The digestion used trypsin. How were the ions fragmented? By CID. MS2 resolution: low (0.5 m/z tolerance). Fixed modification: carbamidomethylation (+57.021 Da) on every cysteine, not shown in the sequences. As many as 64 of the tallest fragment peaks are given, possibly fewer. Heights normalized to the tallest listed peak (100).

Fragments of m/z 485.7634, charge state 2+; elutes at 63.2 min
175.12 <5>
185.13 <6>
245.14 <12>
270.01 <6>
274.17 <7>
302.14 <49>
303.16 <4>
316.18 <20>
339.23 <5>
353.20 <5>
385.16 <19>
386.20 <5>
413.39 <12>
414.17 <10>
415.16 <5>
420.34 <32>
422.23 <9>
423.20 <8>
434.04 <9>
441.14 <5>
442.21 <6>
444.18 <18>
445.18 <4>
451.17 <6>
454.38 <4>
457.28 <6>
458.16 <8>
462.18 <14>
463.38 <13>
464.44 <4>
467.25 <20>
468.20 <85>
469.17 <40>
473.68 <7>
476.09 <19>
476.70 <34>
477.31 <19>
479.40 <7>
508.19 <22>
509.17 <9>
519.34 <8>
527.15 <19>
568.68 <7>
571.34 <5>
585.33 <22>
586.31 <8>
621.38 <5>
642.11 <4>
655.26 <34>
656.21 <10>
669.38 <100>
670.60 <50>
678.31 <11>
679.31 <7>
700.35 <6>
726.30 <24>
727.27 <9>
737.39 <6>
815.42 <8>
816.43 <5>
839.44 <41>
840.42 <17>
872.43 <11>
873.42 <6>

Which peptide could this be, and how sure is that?
SDVPQGAAIL [99%]

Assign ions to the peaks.
  175.12 a2
  185.13 b2-18
  245.14 y2
  274.17 a3
  302.14 b3
  316.18 y3
  444.18 y5
  445.18 y5 isotope
  476.70 precursor-18(2+)
  527.15 b5
  655.26 b7
  656.21 b7 isotope
  669.38 y7
  726.30 b8
  727.27 b8 isotope
  839.44 b9
  840.42 b9 isotope

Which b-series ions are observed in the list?
b3, b5, b7, b8 and b9.

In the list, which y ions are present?
y2, y3, y5 and y7.

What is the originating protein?
Fructose-bisphosphate aldolase class 2 (fbaA, P0AB72), residues 76 to 85.

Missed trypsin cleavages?
Count: 0.